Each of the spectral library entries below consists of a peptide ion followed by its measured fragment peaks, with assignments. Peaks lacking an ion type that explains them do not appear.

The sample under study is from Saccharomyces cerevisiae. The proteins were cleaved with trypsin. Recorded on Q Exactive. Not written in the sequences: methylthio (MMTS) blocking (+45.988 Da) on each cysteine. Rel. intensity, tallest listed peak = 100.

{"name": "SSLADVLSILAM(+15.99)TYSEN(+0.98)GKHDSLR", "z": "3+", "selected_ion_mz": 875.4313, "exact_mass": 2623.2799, "peak_list": [[201.123,47,"int SL"],[270.144,100,"b3-H2O"],[286.138,10,"int ADV"],[288.153,38,"b3"],[296.195,11,"int LSI-H2O"],[300.154,28,"int LAD"],[300.189,8,"int VLS"],[314.206,47,"int LSI"],[359.190,11,"b4"],[375.234,36,"y3"],[385.244,8,"int SILA"],[387.187,9,"int SLAD"],[399.224,9,"int LADV"],[456.208,24,"b5-H2O"],[474.216,39,"b5"],[490.262,13,"y4"],[545.291,8,"a6"],[555.281,23,"b6-H2O"],[573.286,21,"b6"],[627.318,37,"y5"],[686.364,11,"b7"],[704.324,7,"y12(2+)"],[755.400,11,"b8-H2O"],[812.436,86,"y7"],[869.922,16,"y15(2+)"],[926.446,11,"y16(2+)"],[927.465,62,"y8"],[937.968,10,"y17-CH4SO(2+)"],[938.470,21,"y17-CH4SO(2+) iso1"],[969.969,24,"y17(2+)"],[1026.504,36,"y18(2+)"],[1056.516,8,"y9"],[1133.552,9,"y20(2+)"],[1143.534,57,"y10"],[1169.058,8,"b22(2+)"],[1306.595,24,"y11"],[1407.655,30,"y12"],[1490.679,20,"y13-CH4SO"],[1554.690,21,"y13"],[1625.712,22,"y14"]]}
Match probability: 99%

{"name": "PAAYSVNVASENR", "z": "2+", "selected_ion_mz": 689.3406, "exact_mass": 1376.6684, "peak_list": [[136.075,11,"imm Y"],[141.102,54,"a2"],[169.096,100,"b2"],[175.119,16,"y1"],[240.134,81,"b3"],[289.159,16,"y2"],[372.186,11,"int NVAS"],[375.202,33,"a4"],[403.195,13,"b4"],[505.237,13,"y4"],[576.269,47,"y5"],[675.338,29,"y6"],[789.387,55,"y7"],[888.446,37,"y8"],[975.484,80,"y9"],[1138.537,44,"y10"],[1209.586,75,"y11"]]}
Match probability: 99%